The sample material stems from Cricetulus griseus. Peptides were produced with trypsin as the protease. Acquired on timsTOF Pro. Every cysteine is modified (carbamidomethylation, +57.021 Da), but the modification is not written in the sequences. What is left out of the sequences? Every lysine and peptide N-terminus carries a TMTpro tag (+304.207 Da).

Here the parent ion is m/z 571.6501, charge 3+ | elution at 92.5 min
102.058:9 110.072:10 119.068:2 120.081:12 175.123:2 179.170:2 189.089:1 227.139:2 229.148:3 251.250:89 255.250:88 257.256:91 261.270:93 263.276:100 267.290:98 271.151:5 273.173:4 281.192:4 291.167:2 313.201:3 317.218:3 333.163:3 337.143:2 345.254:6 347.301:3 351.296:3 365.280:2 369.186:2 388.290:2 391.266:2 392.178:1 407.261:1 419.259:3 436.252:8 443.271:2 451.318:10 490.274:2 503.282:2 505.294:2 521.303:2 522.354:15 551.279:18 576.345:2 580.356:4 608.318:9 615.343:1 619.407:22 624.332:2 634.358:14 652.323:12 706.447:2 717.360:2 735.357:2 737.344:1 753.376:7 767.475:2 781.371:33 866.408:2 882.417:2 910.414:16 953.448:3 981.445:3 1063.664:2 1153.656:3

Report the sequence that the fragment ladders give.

The neutral mass is 1711.928 Da for the 3+ precursor at m/z 571.6501.

y series, read from the C-terminus, starting from water plus a proton (19.018):
y1 451.318: +432.300 = K(+304.21)
y2 522.354: +71.036 = A
y3 619.407: +97.053 = P
From the last y ion up to MH+: 1093.53 = a gap, not read here

Reading from the N-terminal end, the b series starts at a proton (1.007):
b1 436.252: +435.245 = M with the terminal +304.21
b2 551.279: +115.027 = D
b3 652.323: +101.044 = T
b4 781.371: +129.048 = E
b5 910.414: +129.043 = E
b6 981.445: +71.031 = A

Across the two ladders, b 981.445 to the complement of y 619.407: 113.09 = L/I

Peptide: MDTEEALPAK | calculated mass: 1711.931 Da. Caveat: nothing in these steps tells L from I.

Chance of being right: 99%
Peak labels: 451.318 (y(1)); 522.354 (y(2)); 619.407 (y(3)); 436.252 (b(1)); 551.279 (b(2)); 652.323 (b(3)); 781.371 (b(4)); 910.414 (b(5)); 981.445 (b(6)); 624.332 (a(3)); 753.376 (a(4)); 882.417 (a(5)); 953.448 (a(6))